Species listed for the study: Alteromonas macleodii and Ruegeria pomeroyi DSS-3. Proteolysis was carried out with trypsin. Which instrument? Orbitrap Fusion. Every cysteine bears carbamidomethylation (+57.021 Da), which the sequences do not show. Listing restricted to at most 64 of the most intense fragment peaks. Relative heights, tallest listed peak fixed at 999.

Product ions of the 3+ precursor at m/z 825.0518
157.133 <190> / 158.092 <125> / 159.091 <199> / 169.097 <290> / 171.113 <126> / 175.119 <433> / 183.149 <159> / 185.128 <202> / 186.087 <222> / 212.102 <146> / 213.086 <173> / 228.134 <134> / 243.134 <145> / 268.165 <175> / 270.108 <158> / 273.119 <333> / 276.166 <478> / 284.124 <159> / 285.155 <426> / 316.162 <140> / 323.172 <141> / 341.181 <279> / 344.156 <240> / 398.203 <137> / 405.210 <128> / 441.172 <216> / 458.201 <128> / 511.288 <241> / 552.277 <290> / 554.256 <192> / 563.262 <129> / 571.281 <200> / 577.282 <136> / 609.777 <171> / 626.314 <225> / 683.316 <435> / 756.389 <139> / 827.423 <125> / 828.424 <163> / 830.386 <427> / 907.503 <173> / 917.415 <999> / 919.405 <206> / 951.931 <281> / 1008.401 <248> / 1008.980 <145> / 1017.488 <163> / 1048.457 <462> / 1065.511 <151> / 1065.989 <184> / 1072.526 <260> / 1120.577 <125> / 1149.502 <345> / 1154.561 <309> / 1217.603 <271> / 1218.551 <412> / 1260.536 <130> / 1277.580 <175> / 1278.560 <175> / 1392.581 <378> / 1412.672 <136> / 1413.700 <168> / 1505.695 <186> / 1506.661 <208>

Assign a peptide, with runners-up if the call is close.
ASNANLGPDKLDQTMSFMFETR (prob. 0.99)

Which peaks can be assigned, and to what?
158.092 is y1-NH3, 171.113 is internal LG, 175.119 is y1, 186.087 is internal NA, 213.086 is internal PD, 228.134 is internal NL, 268.165 is internal LGP, 270.108 is internal GPD, 273.119 is b3, 276.166 is y2, 285.155 is internal NLG, 316.162 is a4, 341.181 is internal PDK, 344.156 is b4, 398.203 is internal GPDK, 405.210 is y3, 441.172 is b5-NH3, 458.201 is b5, 552.277 is y4, 554.256 is b6-NH3, 571.281 is b6, 683.316 is y5, 830.386 is y6, 917.415 is y7, 951.931 is y16++, 1048.457 is y8, 1065.511 is y18++, 1149.502 is y9, 1260.536 is y10-NH3, 1277.580 is y10, 1392.581 is y11

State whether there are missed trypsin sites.
The count is 1, after K10.

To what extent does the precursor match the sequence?
From the calculated m/z, 825.0544, an error of -3.1 ppm follows.